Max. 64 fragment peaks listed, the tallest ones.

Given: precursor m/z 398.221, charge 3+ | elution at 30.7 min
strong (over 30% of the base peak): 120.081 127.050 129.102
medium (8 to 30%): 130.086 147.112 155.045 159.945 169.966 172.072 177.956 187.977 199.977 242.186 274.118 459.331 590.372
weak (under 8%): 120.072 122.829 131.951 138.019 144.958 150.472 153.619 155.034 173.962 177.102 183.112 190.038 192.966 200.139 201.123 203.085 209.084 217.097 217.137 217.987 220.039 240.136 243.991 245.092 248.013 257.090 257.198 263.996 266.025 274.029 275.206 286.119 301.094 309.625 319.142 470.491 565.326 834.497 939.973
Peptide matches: {"GNFGNLMALKK": "high"}
Mods: none
Intensity explained: 50%
Bond coverage: 6 of 10
Residues whose order the peaks leave open: G1-N2, G4-L6, A8-L9
Peak annotations: 120.081 is imm(F), 129.102 is y1-H2O, 172.072 is b2, 155.045 is b2-NH3, 130.086 is y1-NH3, 147.112 is y1, 459.331 is y4, 590.372 is y5, 275.206 is y2, 319.142 is b3, 257.198 is y2-H2O

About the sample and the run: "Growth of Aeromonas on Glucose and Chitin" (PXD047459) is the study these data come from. Organisms in this study: Aeromonas bestiarum and Aeromonas rivuli. The sample: strain: DSM 13956; material: culture supernatant (secretome); medium: M9 minimal medium with amorphous chitin 0.5 g/L. The proteins underwent trypsin digestion. MS instrument: Q Exactive HF | fragmentation: HCD.